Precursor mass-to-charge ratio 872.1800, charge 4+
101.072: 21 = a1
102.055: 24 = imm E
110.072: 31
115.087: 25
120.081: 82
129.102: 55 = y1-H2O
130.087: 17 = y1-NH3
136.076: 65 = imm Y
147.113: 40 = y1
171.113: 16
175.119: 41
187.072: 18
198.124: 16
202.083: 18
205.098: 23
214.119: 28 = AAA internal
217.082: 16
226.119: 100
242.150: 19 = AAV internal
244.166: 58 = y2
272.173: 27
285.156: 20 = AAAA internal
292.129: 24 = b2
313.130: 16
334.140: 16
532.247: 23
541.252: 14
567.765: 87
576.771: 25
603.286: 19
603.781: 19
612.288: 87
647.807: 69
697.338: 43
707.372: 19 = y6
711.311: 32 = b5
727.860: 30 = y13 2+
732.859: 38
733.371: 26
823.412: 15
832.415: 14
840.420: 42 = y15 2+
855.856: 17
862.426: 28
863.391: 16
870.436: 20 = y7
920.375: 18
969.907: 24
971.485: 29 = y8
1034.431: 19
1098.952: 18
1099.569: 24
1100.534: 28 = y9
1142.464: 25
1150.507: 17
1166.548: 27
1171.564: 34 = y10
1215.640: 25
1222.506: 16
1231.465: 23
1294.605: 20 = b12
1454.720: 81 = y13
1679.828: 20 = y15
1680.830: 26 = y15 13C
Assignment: QYYQQPTATAAAVAAAAQPQPSVAETYYQTAPK with an M+1 precursor [probable, 85%] / something else [outside chance, 15%]
Mods: none; Intensity explained: 38%; Backbone bonds with an ion: 12 of 32; From protein: Zinc finger RNA-binding protein (ZFR, Q96KR1); Location: 159-191; Species: Homo sapiens; Neutral mass: 3484.691 Da (M+1 peak)

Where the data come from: Sample: Homo sapiens. Experimental condition: material: bladder tissue; method: LC-MS/MS, Q Exactive HF. The proteins were cleaved with trypsin. How were the ions fragmented? By HCD.